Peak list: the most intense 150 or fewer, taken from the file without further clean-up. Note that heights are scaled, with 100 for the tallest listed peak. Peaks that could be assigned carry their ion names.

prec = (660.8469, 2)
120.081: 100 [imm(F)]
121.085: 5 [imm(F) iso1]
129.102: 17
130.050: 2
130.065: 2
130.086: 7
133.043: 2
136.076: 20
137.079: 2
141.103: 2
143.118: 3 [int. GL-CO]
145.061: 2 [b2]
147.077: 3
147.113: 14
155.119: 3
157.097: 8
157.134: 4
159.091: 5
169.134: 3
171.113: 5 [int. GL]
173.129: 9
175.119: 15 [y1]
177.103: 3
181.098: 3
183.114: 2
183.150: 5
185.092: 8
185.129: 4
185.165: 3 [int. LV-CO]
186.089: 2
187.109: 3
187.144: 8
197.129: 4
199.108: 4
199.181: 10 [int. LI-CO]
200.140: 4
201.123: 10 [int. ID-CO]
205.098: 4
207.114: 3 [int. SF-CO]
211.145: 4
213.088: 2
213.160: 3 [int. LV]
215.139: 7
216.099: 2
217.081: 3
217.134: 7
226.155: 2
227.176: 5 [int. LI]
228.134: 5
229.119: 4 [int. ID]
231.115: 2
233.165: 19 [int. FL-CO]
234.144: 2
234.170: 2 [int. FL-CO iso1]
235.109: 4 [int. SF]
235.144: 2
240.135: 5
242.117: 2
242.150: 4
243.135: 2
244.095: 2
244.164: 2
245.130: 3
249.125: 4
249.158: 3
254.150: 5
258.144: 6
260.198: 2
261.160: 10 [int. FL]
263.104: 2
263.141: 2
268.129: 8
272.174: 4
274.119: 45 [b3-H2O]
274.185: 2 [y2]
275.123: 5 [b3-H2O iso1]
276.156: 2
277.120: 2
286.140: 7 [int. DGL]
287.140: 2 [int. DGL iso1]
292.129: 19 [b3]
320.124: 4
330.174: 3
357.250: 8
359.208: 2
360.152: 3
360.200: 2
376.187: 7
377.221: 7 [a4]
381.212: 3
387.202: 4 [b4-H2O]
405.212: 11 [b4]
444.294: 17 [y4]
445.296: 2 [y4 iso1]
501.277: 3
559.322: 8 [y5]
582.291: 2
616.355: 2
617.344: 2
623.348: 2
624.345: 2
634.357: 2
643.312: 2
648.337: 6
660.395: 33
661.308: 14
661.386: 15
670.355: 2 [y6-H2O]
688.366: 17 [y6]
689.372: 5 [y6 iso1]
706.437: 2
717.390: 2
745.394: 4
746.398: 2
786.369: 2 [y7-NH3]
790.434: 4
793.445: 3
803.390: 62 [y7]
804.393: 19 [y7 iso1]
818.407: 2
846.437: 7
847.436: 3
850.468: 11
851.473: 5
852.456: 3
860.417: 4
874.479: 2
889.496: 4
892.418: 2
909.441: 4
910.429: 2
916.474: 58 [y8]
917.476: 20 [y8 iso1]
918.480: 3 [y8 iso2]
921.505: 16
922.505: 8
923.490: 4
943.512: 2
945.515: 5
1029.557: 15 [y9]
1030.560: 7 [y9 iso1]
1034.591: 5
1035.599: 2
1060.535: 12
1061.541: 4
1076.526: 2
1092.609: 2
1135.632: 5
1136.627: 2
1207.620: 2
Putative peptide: GSFLIDEDGLVR - confident, 99%
PTMs: none
Elemental formula: C58H93N15O20
Theoretical neutral mass: 1319.6721 Da
Explained intensity: 52%
Neutral mass: 1319.679 Da
Residues whose order the peaks leave open: G1-S2, G9-L10

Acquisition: Sample conditions: organism: Turritopsis sp; material: cyst; treatment: mechanical injury. Digest: trypsin. Acquired on LTQ Orbitrap with HCD.